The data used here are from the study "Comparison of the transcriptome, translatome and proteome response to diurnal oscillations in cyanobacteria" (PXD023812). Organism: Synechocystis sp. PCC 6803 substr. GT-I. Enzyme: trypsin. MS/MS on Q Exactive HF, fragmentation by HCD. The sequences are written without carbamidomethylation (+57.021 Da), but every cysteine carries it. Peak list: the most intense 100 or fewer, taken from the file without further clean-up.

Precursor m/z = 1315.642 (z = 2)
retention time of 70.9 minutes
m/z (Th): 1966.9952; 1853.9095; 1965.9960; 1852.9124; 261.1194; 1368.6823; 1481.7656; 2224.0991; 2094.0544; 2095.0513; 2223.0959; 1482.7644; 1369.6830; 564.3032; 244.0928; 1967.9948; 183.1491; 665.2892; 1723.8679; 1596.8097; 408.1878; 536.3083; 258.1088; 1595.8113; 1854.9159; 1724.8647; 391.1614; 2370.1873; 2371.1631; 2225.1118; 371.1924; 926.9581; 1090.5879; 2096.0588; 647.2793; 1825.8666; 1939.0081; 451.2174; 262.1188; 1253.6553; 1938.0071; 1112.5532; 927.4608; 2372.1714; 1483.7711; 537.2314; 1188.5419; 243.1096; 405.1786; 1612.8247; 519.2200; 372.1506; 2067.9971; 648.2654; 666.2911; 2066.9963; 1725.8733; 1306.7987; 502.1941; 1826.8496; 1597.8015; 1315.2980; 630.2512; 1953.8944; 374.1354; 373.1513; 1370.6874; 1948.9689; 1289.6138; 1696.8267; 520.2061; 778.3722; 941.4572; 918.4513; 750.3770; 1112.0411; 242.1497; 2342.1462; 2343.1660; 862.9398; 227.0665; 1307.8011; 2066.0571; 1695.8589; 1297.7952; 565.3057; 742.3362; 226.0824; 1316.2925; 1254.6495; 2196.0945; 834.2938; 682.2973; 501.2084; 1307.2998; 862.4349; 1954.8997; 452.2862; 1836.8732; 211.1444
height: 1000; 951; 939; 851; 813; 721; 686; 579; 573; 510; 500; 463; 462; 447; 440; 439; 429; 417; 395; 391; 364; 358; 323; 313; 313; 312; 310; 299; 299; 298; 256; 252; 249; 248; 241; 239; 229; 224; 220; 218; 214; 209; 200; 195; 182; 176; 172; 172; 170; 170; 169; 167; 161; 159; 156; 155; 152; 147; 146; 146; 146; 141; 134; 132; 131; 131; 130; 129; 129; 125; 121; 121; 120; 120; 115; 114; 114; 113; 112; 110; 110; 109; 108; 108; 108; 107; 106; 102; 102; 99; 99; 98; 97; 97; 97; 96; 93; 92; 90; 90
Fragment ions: y2 (261.1194); y3 (408.1878); y4 (537.2314); y5 (665.2892); y6 (778.3722); y15 (1953.8944); y16 (2066.9963); b4 (451.2174); b5 (564.3032); b9 (1090.5879); b10 (1253.6553); b11 (1368.6823); b12 (1481.7656); b13 (1595.8113); b14 (1723.8679); b14^2 (862.4349); b15 (1852.9124); b15^2 (926.9581); b16 (1965.9960); b17 (2094.0544); b18 (2223.0959); b18^2 (1112.0411); y2-18 (243.1096); y2-17 (244.0928); y3-17 (391.1614); y4-18 (519.2200); y4-17 (520.2061); y5-18 (647.2793); y5-17 (648.2654); b15-17^2 (918.4513); b16-17 (1948.9689); a5 (536.3083); a16 (1938.0071); a17 (2066.0571); int LP-28 (183.1491); int LP (211.1444); int LQ (242.1497); int QE (258.1088); int FN (262.1188); int LQE (371.1924); int NQE (372.1506); int QEF (405.1786); int PILQ (452.2862); b5 iso1 (565.3057); y5 iso1 (666.2911); b14^2 iso1 (862.9398); b15^2 iso1 (927.4608); b10 iso1 (1254.6495); b11 iso1 (1369.6830); b11 iso2 (1370.6874); b12 iso1 (1482.7644); b12 iso2 (1483.7711); b13 iso1 (1596.8097); b13 iso2 (1597.8015); b14 iso1 (1724.8647); b14 iso2 (1725.8733); b15 iso1 (1853.9095); b15 iso2 (1854.9159); a16 iso1 (1939.0081); y15 iso1 (1954.8997); b16 iso1 (1966.9952); b16 iso2 (1967.9948); y16 iso1 (2067.9971); b17 iso1 (2095.0513); b17 iso2 (2096.0588); b18 iso1 (2224.0991); b18 iso2 (2225.1118)
Best hit: (-17.03)-QELPILQERYDINQEIQEFNQ
How sure: confident, 99%
Formula: C116H176N30O40 | Calculated monoisotopic mass: 2629.2660 Da | Intensity explained: 82% | Bond coverage: 14 of 20 | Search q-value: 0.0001 | Protein match: Cytochrome b559 subunit alpha (psbE, P09190) | Organism: Synechocystis sp. | Order not fixed by the main ion series: Q1-P4, Q7-R9, N20-Q21